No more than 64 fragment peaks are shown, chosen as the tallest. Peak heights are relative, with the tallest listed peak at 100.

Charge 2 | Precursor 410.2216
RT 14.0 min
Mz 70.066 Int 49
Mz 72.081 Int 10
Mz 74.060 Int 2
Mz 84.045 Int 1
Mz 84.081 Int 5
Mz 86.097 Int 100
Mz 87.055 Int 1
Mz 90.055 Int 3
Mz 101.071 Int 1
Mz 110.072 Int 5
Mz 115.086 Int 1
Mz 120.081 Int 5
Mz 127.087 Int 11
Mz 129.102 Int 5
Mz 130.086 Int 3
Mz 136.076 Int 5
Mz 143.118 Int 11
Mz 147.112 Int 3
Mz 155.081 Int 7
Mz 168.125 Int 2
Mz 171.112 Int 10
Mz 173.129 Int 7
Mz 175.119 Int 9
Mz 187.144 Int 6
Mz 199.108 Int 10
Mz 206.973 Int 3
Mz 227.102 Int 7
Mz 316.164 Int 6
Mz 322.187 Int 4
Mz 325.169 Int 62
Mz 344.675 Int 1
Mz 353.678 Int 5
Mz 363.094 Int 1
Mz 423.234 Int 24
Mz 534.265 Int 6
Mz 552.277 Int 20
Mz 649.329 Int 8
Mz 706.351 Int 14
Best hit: LGPETFR (confident)
Mods: none; Formula: C37H58N10O11; Calculated monoisotopic mass: 818.4287 Da; Error: -0.0 ppm; Matched intensity: 86%; Bond coverage: 6 of 6; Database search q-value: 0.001; Source protein: SCAN domain-containing protein 1 (SCAND1, P57086); Residues: 102-108; Organism: Homo sapiens; Order not shown by the fragments: none
Peak annotations:
Mz 70.066 Int 49 P immonium
Mz 72.081 Int 10 ?
Mz 74.060 Int 2 T immonium
Mz 84.045 Int 1 E-H2O immonium
Mz 84.081 Int 5 ?
Mz 86.097 Int 100 L/I immonium
Mz 87.055 Int 1 ?
Mz 90.055 Int 3 ?
Mz 101.071 Int 1 ?
Mz 110.072 Int 5 ?
Mz 115.086 Int 1 ?
Mz 120.081 Int 5 F immonium
Mz 127.087 Int 11 internal-GP-CO
Mz 129.102 Int 5 ?
Mz 130.086 Int 3 ?
Mz 136.076 Int 5 ?
Mz 143.118 Int 11 a2
Mz 147.112 Int 3 ?
Mz 155.081 Int 7 internal-GP
Mz 168.125 Int 2 ?
Mz 171.112 Int 10 b2
Mz 173.129 Int 7 ?
Mz 175.119 Int 9 y1
Mz 187.144 Int 6 ?
Mz 199.108 Int 10 internal-PE-CO
Mz 206.973 Int 3 ?
Mz 227.102 Int 7 internal-PE
Mz 316.164 Int 6 y5-H2O^2+
Mz 322.187 Int 4 y2
Mz 325.169 Int 62 y5^2+
Mz 344.675 Int 1 y6-H2O^2+
Mz 353.678 Int 5 y6^2+
Mz 363.094 Int 1 ?
Mz 423.234 Int 24 y3
Mz 534.265 Int 6 y4-H2O
Mz 552.277 Int 20 y4
Mz 649.329 Int 8 y5
Mz 706.351 Int 14 y6

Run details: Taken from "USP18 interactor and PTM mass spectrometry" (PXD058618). Source species: Homo sapiens. Cleaved with trypsin. These are HCD spectra acquired on Q Exactive HF.